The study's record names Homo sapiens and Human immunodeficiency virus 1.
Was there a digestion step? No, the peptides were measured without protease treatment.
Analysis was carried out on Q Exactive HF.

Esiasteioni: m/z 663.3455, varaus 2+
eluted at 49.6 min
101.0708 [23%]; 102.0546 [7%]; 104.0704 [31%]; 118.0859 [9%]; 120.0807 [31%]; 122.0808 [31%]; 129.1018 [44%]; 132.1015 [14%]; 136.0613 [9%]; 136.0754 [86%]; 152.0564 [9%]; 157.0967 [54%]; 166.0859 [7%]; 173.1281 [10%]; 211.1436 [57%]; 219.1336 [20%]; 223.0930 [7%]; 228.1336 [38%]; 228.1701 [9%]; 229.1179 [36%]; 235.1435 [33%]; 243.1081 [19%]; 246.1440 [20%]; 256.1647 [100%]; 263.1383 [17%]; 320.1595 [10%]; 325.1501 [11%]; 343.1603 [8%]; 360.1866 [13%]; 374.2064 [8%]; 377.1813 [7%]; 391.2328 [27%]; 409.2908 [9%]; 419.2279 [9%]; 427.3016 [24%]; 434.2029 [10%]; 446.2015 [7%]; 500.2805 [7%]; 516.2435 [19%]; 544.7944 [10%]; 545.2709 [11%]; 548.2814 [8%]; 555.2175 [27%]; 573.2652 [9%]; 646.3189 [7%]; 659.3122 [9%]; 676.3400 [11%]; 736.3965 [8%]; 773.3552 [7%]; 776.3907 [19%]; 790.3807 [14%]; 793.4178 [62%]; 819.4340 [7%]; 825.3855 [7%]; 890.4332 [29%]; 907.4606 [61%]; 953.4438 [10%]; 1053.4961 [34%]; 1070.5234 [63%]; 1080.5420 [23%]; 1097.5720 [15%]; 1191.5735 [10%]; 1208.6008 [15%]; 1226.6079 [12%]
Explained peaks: 118.0859 y1 +V, 246.1440 y2 +Q, 360.1866 y3 +N, 736.3965 y6 +KTF, 793.4178 y7 +G, 907.4606 y8 +N, 1070.5234 y9 +Y, 1226.6079 y11 +GV, 157.0967 b2 +VG, 256.1647 b3 +V, 419.2279 b4 +Y, 819.4340 b8, 1080.5420 b10 +FN, 1208.6008 b11 +Q, 228.1336 y2-H2O, 229.1179 y2-NH3, 343.1603 y3-NH3, 776.3907 y7-NH3, 890.4332 y8-NH3, 1053.4961 y9-NH3, 516.2435 b5-NH3, 573.2652 b6-NH3, 1191.5735 b11-NH3, 129.1018 a2, 228.1701 a3, 391.2328 a4, 235.1435 int(VY-CO), 243.1081 int(NQ), 263.1383 int(VY), 320.1595 int(GVY), 377.1813 int(VYN), 434.2029 int(GVYN), 101.0708 imm. Q, 120.0807 imm. F, 136.0754 imm. Y
Possible peptides:
- VGVYNGKTFNQV - 0.99
Elemental formula: C60H92N16O18
Calculated monoisotopic mass: 1324.6776 Da
Precursor mass error: -0.8 ppm
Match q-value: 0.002
Source protein: Small ribosomal subunit protein uS19 (RPS15, P62841)
Order taken from the database: K7-T8